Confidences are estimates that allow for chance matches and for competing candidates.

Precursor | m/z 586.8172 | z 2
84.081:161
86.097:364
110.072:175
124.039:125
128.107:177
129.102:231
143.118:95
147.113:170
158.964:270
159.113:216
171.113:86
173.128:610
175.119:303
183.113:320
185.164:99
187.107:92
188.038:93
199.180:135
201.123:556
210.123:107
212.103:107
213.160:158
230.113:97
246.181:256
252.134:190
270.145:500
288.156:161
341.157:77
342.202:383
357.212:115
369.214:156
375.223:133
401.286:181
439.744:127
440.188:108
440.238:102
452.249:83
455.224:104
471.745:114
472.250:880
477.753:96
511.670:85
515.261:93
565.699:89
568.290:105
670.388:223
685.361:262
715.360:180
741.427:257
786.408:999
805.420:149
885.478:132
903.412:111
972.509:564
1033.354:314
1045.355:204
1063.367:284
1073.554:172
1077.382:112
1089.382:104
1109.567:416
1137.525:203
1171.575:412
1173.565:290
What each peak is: immonium K-NH3 (84.081); y1-H2O (129.102); y1 (147.113); a2 (173.128); b2-H2O (183.113); b2 (201.123); b3-H2O (270.145); b3 (288.156); b4-H2O (369.214); int NPNN (440.188); y4-NH3 (455.224); y4 (472.250); y9-H2O^2 (477.753); y6 (685.361); y7 (786.408); y8 (885.478); y9 (972.509); y10 (1073.554)
What it could be:
1. VTSVTVNPNNK, probability 99%
Chemical formula: C49H85N15O18 | Calculated monoisotopic mass: 1171.6197 Da | Precursor error: +0.1 ppm | Bonds covered: 7 of 10 | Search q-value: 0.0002 | Precursor neutral mass: 1171.620 Da

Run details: Sample source (organism): Nitrososphaera viennensis EN76. Membrane fractions were isolated by ultracentrifugation, solubilised with DDM and separated by 3-12% BN-PAGE or 15% SDS-Tricine-PAGE. Gel bands were reduced, alkylated and digested with trypsin, chymotrypsin or GluC, then desalted on C18 StageTips. Analysis by nanoLC-MS/MS on a Q Exactive HF-X with HCD. Sample details: strain: EN76; material: membrane fraction; medium: freshwater medium with ammonium chloride and pyruvate; setting: continuous bioreactor culture; extract: n-dodecyl-beta-D-maltoside solubilised membrane proteins, gel bands. For digestion, trypsin was used. Note that fragments of known charge are reported as if singly charged.